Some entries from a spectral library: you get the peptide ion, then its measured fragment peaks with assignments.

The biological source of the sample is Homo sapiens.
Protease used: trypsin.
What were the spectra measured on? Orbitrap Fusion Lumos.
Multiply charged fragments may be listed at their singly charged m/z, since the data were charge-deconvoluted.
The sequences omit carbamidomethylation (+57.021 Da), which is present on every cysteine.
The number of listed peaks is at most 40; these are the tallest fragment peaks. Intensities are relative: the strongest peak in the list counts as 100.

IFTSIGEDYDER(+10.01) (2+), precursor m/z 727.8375
120.08 ... 10 "imm. F"
147.11 ... 4
178.25 ... 5
197.08 ... 6
197.13 ... 5
214.15 ... 14
216.10 ... 4
218.15 ... 5
233.16 ... 29 "a(2)"
242.15 ... 4
261.16 ... 16 "b(2)"
311.17 ... 5
314.17 ... 13 "y(2)"
362.21 ... 5 "b(3)"
413.22 ... 5
420.21 ... 7
422.20 ... 4
431.23 ... 10 "b(4)-H2O"
511.25 ... 6
533.29 ... 9
592.26 ... 6 "y(4)"
707.29 ... 6 "y(5)"
711.31 ... 7
762.41 ... 5
763.41 ... 5
836.33 ... 13 "y(6)"
893.35 ... 100 "y(7)"
925.47 ... 10
926.47 ... 22
996.50 ... 12
997.51 ... 19
1006.44 ... 26 "y(8)"
1093.47 ... 41 "y(9)"
1124.57 ... 6
1194.52 ... 68 "y(10)"
1212.60 ... 51
1323.58 ... 6 "y(11)-H2O"
1341.58 ... 7 "y(11)"
1435.73 ... 65
1453.73 ... 19
Reliability: 0.99

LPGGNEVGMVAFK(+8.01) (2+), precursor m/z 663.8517
115.04 ... 4
120.08 ... 5 "imm. F"
136.08 ... 11
137.12 ... 6 "y(1)-H2O"
155.08 ... 3 "PG internal"
155.13 ... 6 "y(1)"
159.09 ... 13
183.15 ... 5 "a(2)"
187.14 ... 7
197.13 ... 3
199.18 ... 2
201.12 ... 3
211.14 ... 6 "b(2)"
249.16 ... 8
277.16 ... 3
302.20 ... 5 "y(2)"
310.18 ... 4
373.23 ... 4 "y(3)"
524.79 ... 3
549.87 ... 4
641.30 ... 3
642.30 ... 5
656.27 ... 3
660.36 ... 11 "y(6)"
681.36 ... 3
759.43 ... 5 "y(7)"
841.39 ... 4
878.98 ... 3
887.99 ... 2
888.48 ... 5 "y(8)"
912.42 ... 4
955.48 ... 2
1002.51 ... 2 "y(9)"
1025.51 ... 4 "b(11)"
1049.51 ... 4
1116.56 ... 26 "y(11)"
1126.53 ... 2
1213.62 ... 100 "y(12)"
1229.61 ... 4
1326.70 ... 96 "prec"
Reliability: 0.99

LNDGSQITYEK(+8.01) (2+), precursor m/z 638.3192
110.07 ... 15
129.10 ... 10
137.12 ... 8 "y(1)-H2O"
155.13 ... 18 "y(1)"
183.11 ... 11
211.11 ... 12 "b(2)-NH3"
228.13 ... 28 "b(2)"
230.08 ... 7 "ND internal"
237.13 ... 8
284.17 ... 8 "y(2)"
306.16 ... 8
324.17 ... 18
343.16 ... 7 "b(3)"
411.20 ... 7
447.23 ... 14 "y(3)"
452.88 ... 8
525.27 ... 6
548.28 ... 39 "y(4)"
579.29 ... 10
603.66 ... 6
629.83 ... 20
630.32 ... 8
661.36 ... 19 "y(5)"
675.40 ... 10
679.42 ... 35
789.42 ... 21 "y(6)"
862.44 ... 6
865.52 ... 18
871.52 ... 11
876.46 ... 15 "y(7)"
933.48 ... 52 "y(8)"
952.56 ... 47
1038.66 ... 17
1048.50 ... 100 "y(9)"
1071.60 ... 20
1089.62 ... 87
1162.55 ... 50 "y(10)"
1173.52 ... 8
1240.61 ... 7
1505.77 ... 6
Reliability: 0.99